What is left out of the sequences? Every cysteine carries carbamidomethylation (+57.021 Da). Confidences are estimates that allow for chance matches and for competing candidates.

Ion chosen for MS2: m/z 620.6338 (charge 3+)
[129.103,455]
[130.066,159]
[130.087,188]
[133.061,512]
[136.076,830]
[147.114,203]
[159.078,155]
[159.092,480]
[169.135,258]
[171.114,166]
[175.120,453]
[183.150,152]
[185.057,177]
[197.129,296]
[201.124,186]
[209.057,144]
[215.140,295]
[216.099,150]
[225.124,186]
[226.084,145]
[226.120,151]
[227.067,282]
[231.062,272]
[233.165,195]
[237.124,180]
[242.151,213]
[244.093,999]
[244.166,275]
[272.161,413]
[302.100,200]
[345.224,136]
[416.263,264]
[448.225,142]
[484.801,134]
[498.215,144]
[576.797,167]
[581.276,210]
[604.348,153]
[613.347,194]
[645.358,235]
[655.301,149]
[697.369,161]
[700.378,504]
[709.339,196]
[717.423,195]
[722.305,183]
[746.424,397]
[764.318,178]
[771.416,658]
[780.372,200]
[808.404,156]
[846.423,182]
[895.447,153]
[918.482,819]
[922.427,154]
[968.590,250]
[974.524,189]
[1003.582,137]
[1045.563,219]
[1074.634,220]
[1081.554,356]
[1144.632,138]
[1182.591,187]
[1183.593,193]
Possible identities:
#1 DQIGTYTYFASTSLHR	0.99
Mods: none | Elemental formula: C83H122N22O27 | Monoisotopic mass: 1858.8850 Da | Bond coverage: 8 of 15 | Observed mass: 1858.880 Da | Residues the ladder does not order: D1-Q2, I3-Y6, T12-H15
Fragment annotation:
136.076 → Imm-Y
175.120 → y1
216.099 → a2
226.084 → b2-H2O
227.067 → b2-NH3
244.093 → b2
272.161 → internal-IGT
498.215 → b5-NH3
613.347 → y5
700.378 → y6
771.416 → y7
918.482 → y8
1081.554 → y9
1182.591 → y10
1183.593 → y10 M+1

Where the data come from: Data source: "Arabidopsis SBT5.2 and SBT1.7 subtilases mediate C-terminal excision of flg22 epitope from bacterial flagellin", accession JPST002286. Conditions of this sample: organism: Arabidopsis thaliana; strain: Columbia; material: submerged culture medium; genotype: wild type; medium: B5 liquid medium with 1% sucrose; extract: Lys-C/trypsin digest. Peptides were produced with trypsin as the protease. Instrument: Q Exactive, HCD.